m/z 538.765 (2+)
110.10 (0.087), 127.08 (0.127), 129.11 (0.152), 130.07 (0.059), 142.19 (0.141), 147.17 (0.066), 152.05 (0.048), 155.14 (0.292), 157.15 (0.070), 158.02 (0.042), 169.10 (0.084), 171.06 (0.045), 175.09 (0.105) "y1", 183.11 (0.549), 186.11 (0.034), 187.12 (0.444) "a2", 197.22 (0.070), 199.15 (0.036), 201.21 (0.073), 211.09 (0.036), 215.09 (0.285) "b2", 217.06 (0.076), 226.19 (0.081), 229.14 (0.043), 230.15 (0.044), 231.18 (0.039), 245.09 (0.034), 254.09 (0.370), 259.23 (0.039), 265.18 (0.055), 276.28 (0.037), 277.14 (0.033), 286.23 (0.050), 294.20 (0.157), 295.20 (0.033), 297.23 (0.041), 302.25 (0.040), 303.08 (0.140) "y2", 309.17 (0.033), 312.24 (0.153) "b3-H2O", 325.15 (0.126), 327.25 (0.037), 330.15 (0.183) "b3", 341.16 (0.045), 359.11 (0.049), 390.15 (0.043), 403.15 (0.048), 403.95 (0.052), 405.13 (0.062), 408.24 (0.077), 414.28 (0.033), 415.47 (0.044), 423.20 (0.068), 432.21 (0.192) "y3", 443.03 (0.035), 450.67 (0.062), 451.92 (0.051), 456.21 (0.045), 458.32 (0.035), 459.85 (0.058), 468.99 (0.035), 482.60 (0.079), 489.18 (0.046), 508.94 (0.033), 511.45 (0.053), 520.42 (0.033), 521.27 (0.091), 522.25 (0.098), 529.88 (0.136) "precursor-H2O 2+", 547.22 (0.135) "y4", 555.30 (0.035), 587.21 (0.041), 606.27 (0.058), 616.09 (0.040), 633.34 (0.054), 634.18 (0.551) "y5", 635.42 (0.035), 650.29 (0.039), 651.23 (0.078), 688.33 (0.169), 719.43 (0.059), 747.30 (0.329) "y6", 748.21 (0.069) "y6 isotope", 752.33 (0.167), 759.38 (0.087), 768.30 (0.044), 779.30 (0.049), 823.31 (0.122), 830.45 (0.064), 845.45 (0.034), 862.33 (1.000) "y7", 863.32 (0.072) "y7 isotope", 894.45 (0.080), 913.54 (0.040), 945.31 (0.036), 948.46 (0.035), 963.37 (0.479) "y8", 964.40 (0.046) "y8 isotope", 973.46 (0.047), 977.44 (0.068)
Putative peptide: ITDLSDEQR, probability 0.99
Theoretical neutral mass: 1075.5146 Da | Bonds covered: 8 of 8 | Measured neutral mass: 1075.515 Da | Order taken from the database: none

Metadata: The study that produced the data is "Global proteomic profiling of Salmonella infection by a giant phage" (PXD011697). Biological source: Salmonella phage SPN3US. Sample details: material: cells; medium: M9CA medium with glucose. Digestion: trypsin. Instrument | Orbitrap Fusion Lumos. Expect fragment mass errors of up to 0.5 m/z.